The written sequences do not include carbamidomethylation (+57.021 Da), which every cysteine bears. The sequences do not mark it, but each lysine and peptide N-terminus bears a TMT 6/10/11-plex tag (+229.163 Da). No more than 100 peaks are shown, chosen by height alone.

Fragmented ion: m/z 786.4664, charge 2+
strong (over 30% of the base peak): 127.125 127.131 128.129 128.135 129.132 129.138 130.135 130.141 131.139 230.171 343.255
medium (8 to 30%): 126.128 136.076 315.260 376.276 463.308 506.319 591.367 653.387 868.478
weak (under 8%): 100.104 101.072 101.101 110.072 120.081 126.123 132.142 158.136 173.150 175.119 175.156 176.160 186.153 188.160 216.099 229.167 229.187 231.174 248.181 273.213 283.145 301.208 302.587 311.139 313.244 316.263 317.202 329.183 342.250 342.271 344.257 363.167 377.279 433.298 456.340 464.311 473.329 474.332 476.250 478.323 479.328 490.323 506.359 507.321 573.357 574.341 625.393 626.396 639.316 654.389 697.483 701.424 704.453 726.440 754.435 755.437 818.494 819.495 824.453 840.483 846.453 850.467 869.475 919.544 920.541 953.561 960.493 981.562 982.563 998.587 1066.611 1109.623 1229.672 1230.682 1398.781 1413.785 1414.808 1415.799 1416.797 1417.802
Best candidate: LYFTNLQSK
Match probability: 99%
Close rivals: none found
Modifications: only the fixed ones
Elemental formula: C68[13C]8H120N14[15N]2O19
Calculated monoisotopic mass: 1570.9125 Da
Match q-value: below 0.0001
Protein match: Mechanosensitive cation channel TMEM63B (Tmem63b, Q3TWI9)
Residues: 296-304
Protein's organism: Mus musculus
Precursor neutral mass: 1570.918 Da
Fragment matches:
376.276	y1+
463.308	y2+
591.367	y3+
704.453	y4+
818.494	y5+
919.544	y6+
1066.611	y7+
1229.672	y8+
343.255	b1+
506.319	b2+
653.387	b3+
754.435	b4+
868.478	b5+
981.562	b6+
1109.623	b7+
573.357	y3-H2O+
574.341	y3-NH3+
850.467	b5-H2O+
315.260	a1+
478.323	a2+
625.393	a3+
726.440	a4+
840.483	a5+
953.561	a6+
216.099	int(TN)
283.145	int(YF-CO)
311.139	int(YF)
329.183	int(TNL)
363.167	int(FTN)
476.250	int(FTNL)
101.072	Imm-Q
120.081	Imm-F
136.076	Imm-Y
230.171	tag ion
126.123	reporter ion
126.128	reporter ion
127.125	reporter ion
127.131	reporter ion
128.129	reporter ion
128.135	reporter ion
129.132	reporter ion
129.138	reporter ion
130.135	reporter ion
130.141	reporter ion
131.139	reporter ion
132.142	reporter ion M+1
231.174	tag ion M+1
316.263	a1+ M+1
344.257	b1+ M+1
377.279	y1+ M+1
464.311	y2+ M+1
479.328	a2+ M+1
507.321	b2+ M+1
626.396	a3+ M+1
654.389	b3+ M+1
755.437	b4+ M+1
819.495	y5+ M+1
869.475	b5+ M+1
920.541	y6+ M+1
982.563	b6+ M+1
1230.682	y8+ M+1

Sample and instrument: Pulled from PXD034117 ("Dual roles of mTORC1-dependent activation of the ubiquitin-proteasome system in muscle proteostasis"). Sample from Mus musculus. The sample: material: skeletal muscle. Cleaved with trypsin. Mass spectrometer: Q Exactive HF.